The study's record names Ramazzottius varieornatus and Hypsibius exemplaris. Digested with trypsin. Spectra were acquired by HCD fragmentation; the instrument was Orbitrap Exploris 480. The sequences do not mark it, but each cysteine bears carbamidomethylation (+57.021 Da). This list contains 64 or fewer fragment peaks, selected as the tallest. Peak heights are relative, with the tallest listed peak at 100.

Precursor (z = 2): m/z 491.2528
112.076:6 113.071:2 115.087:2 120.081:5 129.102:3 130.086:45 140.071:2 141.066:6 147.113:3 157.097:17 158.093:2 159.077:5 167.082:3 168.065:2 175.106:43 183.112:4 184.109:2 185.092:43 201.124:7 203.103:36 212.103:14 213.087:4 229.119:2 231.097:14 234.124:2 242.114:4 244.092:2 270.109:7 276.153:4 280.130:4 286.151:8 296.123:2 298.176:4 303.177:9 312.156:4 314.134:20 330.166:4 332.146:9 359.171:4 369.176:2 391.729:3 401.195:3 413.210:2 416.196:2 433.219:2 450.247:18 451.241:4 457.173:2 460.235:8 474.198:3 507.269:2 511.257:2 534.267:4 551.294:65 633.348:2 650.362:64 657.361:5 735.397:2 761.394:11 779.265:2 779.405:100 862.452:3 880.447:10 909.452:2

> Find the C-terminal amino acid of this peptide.
R, that is, arginine.

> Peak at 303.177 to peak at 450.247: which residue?
Subtraction gives 147.070, which matches the residue mass of phenylalanine (F) (147.068).

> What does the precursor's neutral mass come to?
Mass (neutral) 980.491 Da, computed as (m/z − 1.00728) × 2.

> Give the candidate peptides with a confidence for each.
TTEVTFQR
ID confidence: 99%
Next best: none

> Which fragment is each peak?
779.405: y6
551.294: y4
650.362: y5
185.092: b2-H2O
175.106: a2
203.103: b2
314.134: b3-H2O
450.247: y3
231.097: TE internal
761.394: y6-H2O
880.447: y7
332.146: b3
303.177: y2
286.151: y2-NH3
201.124: VT internal
120.081: immonium F
213.087: TE-H2O internal
183.112: VT-H2O internal
312.156: TEV-H2O internal
330.166: TEV internal
276.153: y4^2+
534.267: y4-NH3
433.219: y3-NH3
229.119: EV internal
158.093: y1-NH3

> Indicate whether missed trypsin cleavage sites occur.
Missed sites: 0.